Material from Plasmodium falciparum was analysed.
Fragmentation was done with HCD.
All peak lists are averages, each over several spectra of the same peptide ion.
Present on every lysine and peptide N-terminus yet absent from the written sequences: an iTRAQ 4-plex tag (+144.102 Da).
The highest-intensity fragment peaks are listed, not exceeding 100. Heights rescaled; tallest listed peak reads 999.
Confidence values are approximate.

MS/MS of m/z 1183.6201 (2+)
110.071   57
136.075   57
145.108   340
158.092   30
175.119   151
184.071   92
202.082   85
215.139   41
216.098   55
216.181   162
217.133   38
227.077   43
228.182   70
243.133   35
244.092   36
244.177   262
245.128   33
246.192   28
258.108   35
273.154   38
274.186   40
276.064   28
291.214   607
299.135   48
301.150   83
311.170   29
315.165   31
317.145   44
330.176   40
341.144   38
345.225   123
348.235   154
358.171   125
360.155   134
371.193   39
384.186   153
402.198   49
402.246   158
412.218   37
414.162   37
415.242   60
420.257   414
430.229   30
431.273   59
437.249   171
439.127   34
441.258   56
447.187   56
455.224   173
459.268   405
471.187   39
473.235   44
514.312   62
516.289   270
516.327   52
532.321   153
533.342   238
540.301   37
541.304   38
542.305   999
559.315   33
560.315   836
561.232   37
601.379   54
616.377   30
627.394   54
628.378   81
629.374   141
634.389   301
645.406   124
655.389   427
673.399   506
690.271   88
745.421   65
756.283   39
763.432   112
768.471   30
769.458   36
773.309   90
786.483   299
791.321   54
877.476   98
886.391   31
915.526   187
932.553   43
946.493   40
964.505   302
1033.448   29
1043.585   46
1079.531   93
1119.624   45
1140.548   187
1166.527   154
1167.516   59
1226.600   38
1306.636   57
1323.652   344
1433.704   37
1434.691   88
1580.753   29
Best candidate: VTNTILEQPFDSNETIEK
Estimated probability: 99%
Chemical formula: C98[13C]6H168N24[15N]2O36
Bond coverage: 17 of 17
Residues whose order the peaks leave open: none
What each peak is: y1 (291.214) | y2 (420.257) | y3 (533.342) | y4 (634.389) | y5 (763.432) | y6 (877.476) | y7 (964.505) | y8 (1079.531) | y9 (1226.600) | y10 (1323.652) | y12 (1580.753) | b1 (244.177) | b2 (345.225) | b3 (459.268) | b4 (560.315) | b5 (673.399) | b6 (786.483) | b7 (915.526) | b8 (1043.585) | y1-NH3 (274.186) | y2-H2O (402.246) | y4-H2O (616.377) | y5-H2O (745.421) | y7-H2O (946.493) | y10-NH3 (1306.636) | y11-H2O (1433.704) | y11-NH3 (1434.691) | b3-H2O (441.258) | b4-H2O (542.305) | b5-H2O (655.389) | b6-H2O (768.471) | b6-NH3 (769.458) | a1 (216.181) | a3 (431.273) | a4 (532.321) | a5 (645.406) | int SN-H2O (184.071) | int SN (202.082) | int TI (215.139) | int TN (216.098) | int PF-CO (217.133) | int LE (243.133) | int NE (244.092) | int PF (245.128) | int EQ (258.108) | int TNT-H2O (299.135) | int TNT (317.145) | int PFD (360.155) | int LEQ (371.193) | int TNTI (430.229) | int PFDS (447.187) | int PFDSN (561.232) | int PFDSNE (690.271) | cleaved tag (145.108)